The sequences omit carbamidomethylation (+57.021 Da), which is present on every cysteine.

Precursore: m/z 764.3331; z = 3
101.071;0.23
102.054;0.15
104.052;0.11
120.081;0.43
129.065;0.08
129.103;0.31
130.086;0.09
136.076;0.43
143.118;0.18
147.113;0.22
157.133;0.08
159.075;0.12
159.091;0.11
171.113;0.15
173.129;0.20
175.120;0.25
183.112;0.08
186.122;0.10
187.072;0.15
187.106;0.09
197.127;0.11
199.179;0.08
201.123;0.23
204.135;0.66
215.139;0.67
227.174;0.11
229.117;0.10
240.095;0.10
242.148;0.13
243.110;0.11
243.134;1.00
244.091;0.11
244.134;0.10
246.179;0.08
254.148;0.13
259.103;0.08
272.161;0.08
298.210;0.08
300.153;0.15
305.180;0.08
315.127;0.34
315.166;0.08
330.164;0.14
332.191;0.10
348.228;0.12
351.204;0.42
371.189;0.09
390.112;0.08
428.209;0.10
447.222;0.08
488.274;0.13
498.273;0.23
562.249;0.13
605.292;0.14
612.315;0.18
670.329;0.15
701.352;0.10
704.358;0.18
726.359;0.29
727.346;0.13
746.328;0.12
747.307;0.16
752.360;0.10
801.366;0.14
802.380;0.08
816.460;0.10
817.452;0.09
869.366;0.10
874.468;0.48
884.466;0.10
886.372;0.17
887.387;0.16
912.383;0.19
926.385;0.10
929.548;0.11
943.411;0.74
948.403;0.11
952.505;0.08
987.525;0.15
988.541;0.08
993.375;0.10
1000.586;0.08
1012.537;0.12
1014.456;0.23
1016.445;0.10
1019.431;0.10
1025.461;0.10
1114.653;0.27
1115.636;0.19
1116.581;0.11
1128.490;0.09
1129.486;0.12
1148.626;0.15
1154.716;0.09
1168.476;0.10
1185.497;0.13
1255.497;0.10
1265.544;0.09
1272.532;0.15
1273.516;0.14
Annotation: 147.113 y1 +K | 204.135 y2 +G | 351.204 y3 +F | 498.273 y4 +F | 612.315 y5 +N | 726.359 y6 +N | 943.411 y8 +GC | 1014.456 y9 +A | 1128.490 y10 +N | 1272.532 y12 +SG | 243.134 b2 +LE | 129.103 y1-H2O | 130.086 y1-NH3 | 186.122 y2-H2O | 187.106 y2-NH3 | 869.366 y7-NH3 | 926.385 y8-NH3 | 1168.476 y11-NH3 | 215.139 a2 | 243.110 int. GNA | 259.103 int. SGN | 300.153 int. EIG | 101.071 immonium Q | 102.054 immonium E | 104.052 immonium M | 120.081 immonium F | 1129.486 y10 M+1
Matches: {"LEIGEQMM[Oxidation]ASGNAGCNNFFGK": "toss-up, 50%", "LEIGEQM[Oxidation]MASGNAGCNNFFGK": "toss-up, 45%"}
The doubt is over which residue is modified.
Protein's organism: Vibrio cholerae | Observed mass: 2289.977 Da

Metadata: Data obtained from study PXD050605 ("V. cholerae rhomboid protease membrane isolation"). The analysed material came from Vibrio cholerae O1 biovar El Tor str. N16961. Membrane fractions of Vibrio cholerae wild type, a glpG deletion mutant and an rssP insertion mutant were compared by label-free proteomics. The aim was to find proteins that need the rhomboid proteases GlpG or RssP for membrane localization. Conditions of this sample: strain: N16961; material: membrane fraction; fraction: gel band 10. The digesting enzyme was trypsin. The instrument in this experiment was Orbitrap Fusion Lumos.